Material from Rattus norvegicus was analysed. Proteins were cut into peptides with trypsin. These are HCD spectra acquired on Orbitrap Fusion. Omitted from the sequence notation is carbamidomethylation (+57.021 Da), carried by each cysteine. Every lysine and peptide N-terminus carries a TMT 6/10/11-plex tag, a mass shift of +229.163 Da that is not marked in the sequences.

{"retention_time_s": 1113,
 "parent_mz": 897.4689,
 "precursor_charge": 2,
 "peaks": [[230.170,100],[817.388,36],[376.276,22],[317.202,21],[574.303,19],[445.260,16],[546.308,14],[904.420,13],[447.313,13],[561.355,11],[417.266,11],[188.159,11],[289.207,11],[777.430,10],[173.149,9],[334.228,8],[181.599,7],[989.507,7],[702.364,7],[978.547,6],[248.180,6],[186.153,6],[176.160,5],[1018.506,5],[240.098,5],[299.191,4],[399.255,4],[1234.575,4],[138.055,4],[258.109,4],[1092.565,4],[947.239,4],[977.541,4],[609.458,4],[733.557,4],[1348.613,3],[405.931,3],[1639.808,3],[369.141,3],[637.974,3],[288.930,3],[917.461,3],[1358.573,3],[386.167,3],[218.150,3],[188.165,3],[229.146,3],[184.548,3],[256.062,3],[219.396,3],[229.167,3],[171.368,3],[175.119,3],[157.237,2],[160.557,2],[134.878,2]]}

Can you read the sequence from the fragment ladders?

Converting the precursor at m/z 897.4689 (2+) to neutral mass gives 1792.923 Da.

Stepping through the y ions from the C-terminus, beginning from water plus a proton (19.018):
y1 376.276: +357.258 = K(+229.16)
y2 447.313: +71.037 = A
y3 561.355: +114.042 = N
y5 777.430: +216.075 = perhaps D + T, or E + S (order unknown)
y7 977.541: +200.111 = perhaps L/I + S, or T + V (order unknown)
y8 1092.565: +115.024 = D
From the end of the y ladder to the whole peptide (MH+): 701.37 = a gap (residues unknown)

The b ions, taken from the N-terminus, build up from a proton (1.007):
b1 317.202: +316.195 = S with the terminal +229.16
b2 445.260: +128.058 = Q
b3 574.303: +129.043 = E
b4 702.364: +128.061 = Q
b5 817.388: +115.024 = D
b6 904.420: +87.032 = S

Across the two ladders, b 904.420 to the complement of y 777.430: 113.09 = L/I

Sequence with mass gaps: SQEQDSL[gap 216.075]NAK. Leu and Ile weigh the same, so both are written L.

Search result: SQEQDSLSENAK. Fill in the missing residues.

The gap of 216.075 is SE, calculated 216.075.
Whole peptide: calculated 1792.921 Da, measured 1792.923.

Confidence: very strong
Assignments: 230.170: tag ion | 240.098: internal-QE-H2O | 258.109: internal-QE | 289.207: a1 | 317.202: b1 | 376.276: y1 | 386.167: internal-QEQ | 417.266: a2 | 445.260: b2 | 447.313: y2 | 546.308: a3 | 561.355: y3 | 574.303: b3 | 702.364: b4 | 777.430: y5 | 817.388: b5 | 904.420: b6 | 977.541: y7 | 1092.565: y8